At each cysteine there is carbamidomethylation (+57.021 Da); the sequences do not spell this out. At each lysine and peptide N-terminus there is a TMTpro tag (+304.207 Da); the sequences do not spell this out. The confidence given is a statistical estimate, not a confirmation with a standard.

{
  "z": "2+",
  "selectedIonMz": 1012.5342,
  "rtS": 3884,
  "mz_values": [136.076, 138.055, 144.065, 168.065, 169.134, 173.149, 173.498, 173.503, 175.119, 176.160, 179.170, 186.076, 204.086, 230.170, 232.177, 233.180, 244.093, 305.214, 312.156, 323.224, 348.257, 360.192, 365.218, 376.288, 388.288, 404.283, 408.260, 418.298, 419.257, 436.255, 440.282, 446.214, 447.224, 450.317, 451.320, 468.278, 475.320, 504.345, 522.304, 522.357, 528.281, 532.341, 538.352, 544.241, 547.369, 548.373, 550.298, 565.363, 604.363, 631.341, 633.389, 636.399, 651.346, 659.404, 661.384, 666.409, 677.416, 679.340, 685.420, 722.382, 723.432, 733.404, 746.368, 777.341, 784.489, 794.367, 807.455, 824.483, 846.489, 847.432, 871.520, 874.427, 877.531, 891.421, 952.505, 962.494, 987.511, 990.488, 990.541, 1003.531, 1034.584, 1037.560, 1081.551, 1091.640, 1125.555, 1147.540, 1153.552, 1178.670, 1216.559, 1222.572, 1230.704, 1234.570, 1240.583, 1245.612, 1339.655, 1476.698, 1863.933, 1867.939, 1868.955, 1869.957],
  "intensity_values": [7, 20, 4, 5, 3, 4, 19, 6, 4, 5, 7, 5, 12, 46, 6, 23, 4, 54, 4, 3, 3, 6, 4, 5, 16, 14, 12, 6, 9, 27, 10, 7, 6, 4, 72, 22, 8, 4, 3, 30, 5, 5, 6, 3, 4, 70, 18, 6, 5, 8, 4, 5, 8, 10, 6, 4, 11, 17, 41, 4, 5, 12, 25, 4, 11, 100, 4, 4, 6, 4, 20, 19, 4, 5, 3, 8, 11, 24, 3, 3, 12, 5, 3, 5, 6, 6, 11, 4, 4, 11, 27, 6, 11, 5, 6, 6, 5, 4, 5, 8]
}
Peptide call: YYDQICSIEPK (confidence 0.99)
Formula: C79[13C]14H144N16[15N]4O27S | Calculated mass: 2023.0582 Da | Precursor mass error: -2.1 ppm | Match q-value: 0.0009 | From protein: Programmed cell death 6-interacting protein (Pdcd6ip, Q9QZA2) | Position in protein: 71-81 | Protein's organism: Rattus norvegicus | Order not shown by the fragments: none
Annotated peaks:
y1	451.320
y2	548.373
y3	677.416
y5	877.531
y6	1037.560
b1	468.278
b2	631.341
b3	746.368
b4	874.427
b5	987.511
b6	1147.540
b7	1234.570
b9	1476.698
y3-H2O	659.404
b7-H2O	1216.559
a1	440.282
prec-H2O++	1003.531
imm(Y)	136.076
intact tag	305.214

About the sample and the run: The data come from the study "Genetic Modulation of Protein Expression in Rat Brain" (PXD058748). Organism of origin: Rattus norvegicus. Sample conditions: material: whole brain. The proteins had been digested by trypsin. Fragmentation: HCD; instrument: Orbitrap Fusion.